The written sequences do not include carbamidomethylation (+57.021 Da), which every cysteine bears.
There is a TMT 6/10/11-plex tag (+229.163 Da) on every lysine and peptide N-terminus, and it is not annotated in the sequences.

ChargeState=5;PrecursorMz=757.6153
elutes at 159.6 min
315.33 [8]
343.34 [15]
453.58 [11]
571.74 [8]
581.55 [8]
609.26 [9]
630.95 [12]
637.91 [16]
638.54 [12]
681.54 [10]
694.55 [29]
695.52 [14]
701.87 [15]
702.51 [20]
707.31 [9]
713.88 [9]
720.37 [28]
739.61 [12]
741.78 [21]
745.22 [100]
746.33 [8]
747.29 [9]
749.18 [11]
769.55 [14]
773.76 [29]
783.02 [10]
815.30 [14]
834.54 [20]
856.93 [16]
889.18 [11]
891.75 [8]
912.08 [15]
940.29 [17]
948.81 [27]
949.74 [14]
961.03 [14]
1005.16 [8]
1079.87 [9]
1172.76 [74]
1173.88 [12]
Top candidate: IITHPNFNGNTLDNDIM[Oxidation]LIKLSSPATLNSR
Certainty: fairly confident
Other possibilities: none in contention
Elemental formula: C160[13C]8H277N43[15N]2O51S
Mass error: +0.2 ppm
Protein: Trypsin (P00761)
Residues the ladder does not order: I2-H4, P5-N6, F7-T11, D13-D15, K20-R30
Assigned peaks: a1 (315.33); b1 (343.34); b6²⁺ (453.58); b4 (694.55); b4 isotope (695.52); y11²⁺ (701.87); y18³⁺ (745.22); y19³⁺ (783.02); y13²⁺ (815.30); b15²⁺ (948.81); b16²⁺ (1005.16)

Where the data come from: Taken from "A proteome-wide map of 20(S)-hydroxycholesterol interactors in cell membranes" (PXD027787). Species of origin: Mus musculus. The sample: strain: NIH3T3; material: cell lysate; extract: biotinylated 20(S)-hydroxycholesterol probe pulldown; method: TMT10plex labelling, real-time search. Proteolysis was carried out with trypsin. These are CID spectra. Low-resolution MS/MS; allow 0.5 m/z on fragment masses.